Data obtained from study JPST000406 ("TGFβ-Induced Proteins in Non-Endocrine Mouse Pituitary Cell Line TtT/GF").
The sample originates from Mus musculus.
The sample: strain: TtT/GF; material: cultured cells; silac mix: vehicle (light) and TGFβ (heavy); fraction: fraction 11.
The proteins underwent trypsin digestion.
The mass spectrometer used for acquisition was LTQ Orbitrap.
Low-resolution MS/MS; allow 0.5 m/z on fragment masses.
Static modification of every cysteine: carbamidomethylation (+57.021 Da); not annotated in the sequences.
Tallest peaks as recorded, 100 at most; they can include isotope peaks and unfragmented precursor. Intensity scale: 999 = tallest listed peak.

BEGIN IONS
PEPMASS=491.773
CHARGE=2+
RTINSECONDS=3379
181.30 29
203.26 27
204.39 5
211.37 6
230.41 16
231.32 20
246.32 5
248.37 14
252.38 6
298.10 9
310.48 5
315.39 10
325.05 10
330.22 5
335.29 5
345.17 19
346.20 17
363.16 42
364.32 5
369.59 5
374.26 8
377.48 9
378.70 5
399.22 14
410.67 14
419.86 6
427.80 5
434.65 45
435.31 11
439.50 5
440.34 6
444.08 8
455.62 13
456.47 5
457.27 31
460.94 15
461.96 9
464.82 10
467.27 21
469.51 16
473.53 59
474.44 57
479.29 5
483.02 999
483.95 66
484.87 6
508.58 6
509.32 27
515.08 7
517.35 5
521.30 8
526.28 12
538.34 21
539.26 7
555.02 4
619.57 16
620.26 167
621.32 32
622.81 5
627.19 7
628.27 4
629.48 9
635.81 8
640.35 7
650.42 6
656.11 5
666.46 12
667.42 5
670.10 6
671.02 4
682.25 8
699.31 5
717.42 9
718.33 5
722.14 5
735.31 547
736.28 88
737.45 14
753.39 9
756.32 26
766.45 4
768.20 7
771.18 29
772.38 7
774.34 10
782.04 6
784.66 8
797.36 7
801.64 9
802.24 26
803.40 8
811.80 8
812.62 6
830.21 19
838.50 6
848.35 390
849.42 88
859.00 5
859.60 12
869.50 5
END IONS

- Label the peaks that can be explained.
  457.27 -> y3 +FER[Label:13C(6)], 620.26 -> y4 +Y, 735.31 -> y5 +D, 848.35 -> y6 +I, 363.16 -> b3 +K[Label:13C(6)]ID, 802.24 -> b6 +YFE, 509.32 -> b4-17, 483.02 -> prec-18^2, 364.32 -> b3+i, 621.32 -> y4+i, 736.28 -> y5+i, 803.40 -> b6+i, 849.42 -> y6+i

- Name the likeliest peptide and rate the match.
    K[Label:13C(6)]IDYFER[Label:13C(6)]	secure, 99%

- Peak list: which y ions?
  y3, y4, y5 and y6.

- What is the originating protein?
  Eukaryotic translation initiation factor 3 subunit A (Eif3a, P23116), residues 694 to 700.